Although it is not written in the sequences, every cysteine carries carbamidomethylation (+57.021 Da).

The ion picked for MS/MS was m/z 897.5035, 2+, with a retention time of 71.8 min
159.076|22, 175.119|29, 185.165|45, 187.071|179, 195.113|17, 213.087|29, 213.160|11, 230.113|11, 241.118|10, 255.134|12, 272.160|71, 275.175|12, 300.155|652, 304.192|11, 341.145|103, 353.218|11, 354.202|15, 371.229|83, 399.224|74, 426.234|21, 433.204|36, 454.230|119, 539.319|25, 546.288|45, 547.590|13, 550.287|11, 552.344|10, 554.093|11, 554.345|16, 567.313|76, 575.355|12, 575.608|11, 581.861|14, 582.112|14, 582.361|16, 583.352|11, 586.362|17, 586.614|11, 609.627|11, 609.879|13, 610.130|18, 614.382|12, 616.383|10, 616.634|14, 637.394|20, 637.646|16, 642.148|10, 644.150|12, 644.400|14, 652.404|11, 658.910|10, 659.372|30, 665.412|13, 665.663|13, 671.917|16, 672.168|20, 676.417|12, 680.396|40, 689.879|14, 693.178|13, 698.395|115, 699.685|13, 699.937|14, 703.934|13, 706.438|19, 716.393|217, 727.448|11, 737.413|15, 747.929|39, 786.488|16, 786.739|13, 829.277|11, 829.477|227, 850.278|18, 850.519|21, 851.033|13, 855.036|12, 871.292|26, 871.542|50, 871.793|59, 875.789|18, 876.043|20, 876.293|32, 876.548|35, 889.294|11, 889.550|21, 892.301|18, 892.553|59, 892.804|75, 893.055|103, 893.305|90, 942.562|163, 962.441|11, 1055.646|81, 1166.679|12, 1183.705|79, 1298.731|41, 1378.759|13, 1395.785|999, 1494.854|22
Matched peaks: 175.119 -> y(1) +R; 433.204 -> y(3) +EE; 546.288 -> y(4) +I; 659.372 -> y(5) +L; 716.393 -> y(6) +G; 829.477 -> y(7) +L; 942.562 -> y(8) +I; 1055.646 -> y(9) +L; 1183.705 -> y(10) +Q; 1298.731 -> y(11) +D; 1395.785 -> y(12) +P; 698.395 -> y(12)²⁺; 1494.854 -> y(13) +V; 747.929 -> y(13)²⁺; 187.071 -> b(2) +GE; 300.155 -> b(3) +L; 399.224 -> b(4) +V; 1166.679 -> y(10)-NH3; 583.352 -> y(10)-H2O²⁺; 1378.759 -> y(12)-NH3; 689.879 -> y(12)-NH3²⁺; 159.076 -> a(2); 272.160 -> a(3); 371.229 -> a(4); 185.165 -> internal-LV-CO; 213.087 -> internal-PD; 213.160 -> internal-LV; 341.145 -> internal-PDQ; 454.230 -> internal-PDQL; 567.313 -> internal-PDQLI; 680.396 -> internal-PDQLIL
Putative peptide: GELVPDQLILGLIEER
Certainty: 99%
Other possibilities: nothing close
Mods: none; Formula: C80H136N20O26; Matched intensity: 73%; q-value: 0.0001; From protein: Adenylate kinase 1 (adk1, P73302); Organism: Synechocystis sp.; Measured neutral mass: 1792.992 Da; Order not shown by the fragments: G1-E2

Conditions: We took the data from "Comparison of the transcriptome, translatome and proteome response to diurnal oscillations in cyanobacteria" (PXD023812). Taxonomy: Synechocystis sp. PCC 6803 substr. GT-I. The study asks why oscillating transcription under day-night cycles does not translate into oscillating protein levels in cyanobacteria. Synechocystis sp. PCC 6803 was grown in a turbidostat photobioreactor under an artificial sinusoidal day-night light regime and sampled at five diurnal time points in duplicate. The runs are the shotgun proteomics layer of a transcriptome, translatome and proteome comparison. Bead-beating lysis in 8 M urea/TEAB, DTT/CAA reduction-alkylation, Lys-C then trypsin digestion, C18 Sep-Pak cleanup; nanoLC on 50 cm C18 column, 90 min gradient, Q Exactive HF data-dependent Top 8 acquisition. Digestion of the proteins employed trypsin. The instrument in this experiment was Q Exactive HF; ions were fragmented by HCD.